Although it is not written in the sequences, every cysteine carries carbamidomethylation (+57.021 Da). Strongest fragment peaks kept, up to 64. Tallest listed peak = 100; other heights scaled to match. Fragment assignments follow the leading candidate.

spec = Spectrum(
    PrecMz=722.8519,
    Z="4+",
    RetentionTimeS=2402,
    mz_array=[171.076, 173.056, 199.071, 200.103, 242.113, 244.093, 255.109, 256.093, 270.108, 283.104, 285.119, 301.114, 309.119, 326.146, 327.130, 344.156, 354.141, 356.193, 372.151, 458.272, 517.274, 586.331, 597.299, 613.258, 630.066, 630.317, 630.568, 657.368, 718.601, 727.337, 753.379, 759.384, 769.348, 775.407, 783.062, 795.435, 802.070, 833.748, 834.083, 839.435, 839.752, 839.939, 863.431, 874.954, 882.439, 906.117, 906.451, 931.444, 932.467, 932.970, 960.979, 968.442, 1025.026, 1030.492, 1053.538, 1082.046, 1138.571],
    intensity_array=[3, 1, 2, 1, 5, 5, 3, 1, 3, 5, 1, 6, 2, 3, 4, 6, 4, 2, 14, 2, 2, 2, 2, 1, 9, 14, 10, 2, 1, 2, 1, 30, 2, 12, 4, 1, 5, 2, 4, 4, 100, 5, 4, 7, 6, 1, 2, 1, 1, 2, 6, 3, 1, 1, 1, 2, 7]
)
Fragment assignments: 458.272 -> y4+ | 586.331 -> y6+ | 657.368 -> y7+ | 775.407 -> y16++ | 517.274 -> y16+++ | 839.435 -> y18++ | 874.954 -> y19++ | 932.467 -> y20++ | 960.979 -> y21++ | 1025.026 -> y22++ | 1053.538 -> y23++ | 1082.046 -> y24++ | 1138.571 -> y25++ | 759.384 -> y25+++ | 783.062 -> y26+++ | 802.070 -> y27+++ | 839.752 -> y28+++ | 863.431 -> y29+++ | 882.439 -> y30+++ | 906.117 -> y31+++ | 173.056 -> b2+ | 244.093 -> b3+ | 301.114 -> b4+ | 372.151 -> b5+ | 613.258 -> b8+ | 968.442 -> b12+ | 283.104 -> b4-H2O+ | 354.141 -> b5-H2O+ | 344.156 -> a5+ | 718.601 -> p-NH3++++ | 171.076 -> int P(ox)G | 200.103 -> int AGA | 242.113 -> int GAP(ox) | 356.193 -> int P(ox)GGK | 839.939 -> y18++ isotope | 906.451 -> y31+++ isotope | 932.970 -> y20++ isotope
Proposed peptide: GDAGAP(ox)GAP(ox)GGKGDAGAP(ox)GERGPP(ox)GLAGAP(ox)GLR
P(correct): 65%
Alternatives: n/a

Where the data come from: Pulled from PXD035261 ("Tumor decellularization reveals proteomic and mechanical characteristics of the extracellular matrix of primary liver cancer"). Sampled organism(s): Homo sapiens. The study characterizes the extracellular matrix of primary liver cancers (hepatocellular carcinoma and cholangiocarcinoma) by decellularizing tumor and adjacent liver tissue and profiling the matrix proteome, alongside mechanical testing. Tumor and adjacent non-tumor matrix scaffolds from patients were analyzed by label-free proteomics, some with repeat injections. The enzyme used for digestion was trypsin. Instrument used: Orbitrap Fusion Lumos. Fragmentation used: HCD.